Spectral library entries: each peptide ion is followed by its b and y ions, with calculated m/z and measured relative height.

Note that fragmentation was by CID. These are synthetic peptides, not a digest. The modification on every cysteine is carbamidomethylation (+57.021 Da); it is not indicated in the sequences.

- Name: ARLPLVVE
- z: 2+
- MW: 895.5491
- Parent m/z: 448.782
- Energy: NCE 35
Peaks
148.0604 | 29.00 (y1)
228.1455 | 2.00 (b2)
247.1288 | 54.00 (y2)
325.7210 | 4.00 (b6^2)
341.2296 | 3.00 (b3)
346.1973 | 5.00 (y3)
375.2552 | 100.00 (b7^2)
413.2633 | 2.00 (y7^2)
438.2823 | 1.00 (b4)
551.3664 | 7.00 (b5)
556.3341 | 3.00 (y5)
650.4348 | 89.01 (b6)
669.4182 | 2.00 (y6)
749.5032 | 75.98 (b7)

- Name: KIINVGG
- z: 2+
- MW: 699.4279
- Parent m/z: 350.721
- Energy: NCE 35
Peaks
133.0608 | 15.00 (y2)
232.1292 | 11.00 (y3)
235.1603 | 2.00 (b4^2)
242.1863 | 10.00 (b2)
284.6945 | 6.00 (b5^2)
313.2052 | 100.00 (b6^2)
355.2704 | 24.00 (b3)
459.2562 | 17.00 (y5)
469.3133 | 14.00 (b4)
568.3817 | 42.99 (b5)
625.4032 | 18.01 (b6)

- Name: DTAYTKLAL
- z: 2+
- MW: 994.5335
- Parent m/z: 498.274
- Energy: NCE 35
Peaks
203.1390 | 3.53 (y2)
217.0819 | 4.71 (b2)
288.1190 | 41.19 (b3)
316.2231 | 2.35 (y3)
340.6661 | 1.18 (b6^2)
354.7182 | 4.71 (y6^2)
390.2367 | 5.88 (y7^2)
397.2082 | 3.53 (b7^2)
432.7267 | 100.00 (b8^2)
440.7606 | 10.59 (y8^2)
444.3181 | 7.06 (y4)
451.1823 | 5.88 (b4)
545.3657 | 12.94 (y5)
552.2300 | 15.30 (b5)
680.3250 | 5.88 (b6)
708.4291 | 16.47 (y6)
779.4662 | 12.94 (y7)
793.4091 | 5.88 (b7)
864.4462 | 23.54 (b8)

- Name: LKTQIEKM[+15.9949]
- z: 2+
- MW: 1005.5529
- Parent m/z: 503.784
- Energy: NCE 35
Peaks
166.0532 | 17.77 (y1)
242.1863 | 17.77 (b2)
294.1482 | 10.00 (y2)
343.2340 | 4.44 (b3)
421.2607 | 4.44 (b7^2)
423.1908 | 11.11 (y3)
447.2417 | 17.77 (y7^2)
471.2926 | 100.00 (b4)
536.2748 | 8.89 (y4)
584.3766 | 6.67 (b5)
664.3334 | 6.67 (y5)
713.4192 | 7.78 (b6)
765.3811 | 51.12 (y6)
841.5142 | 20.00 (b7)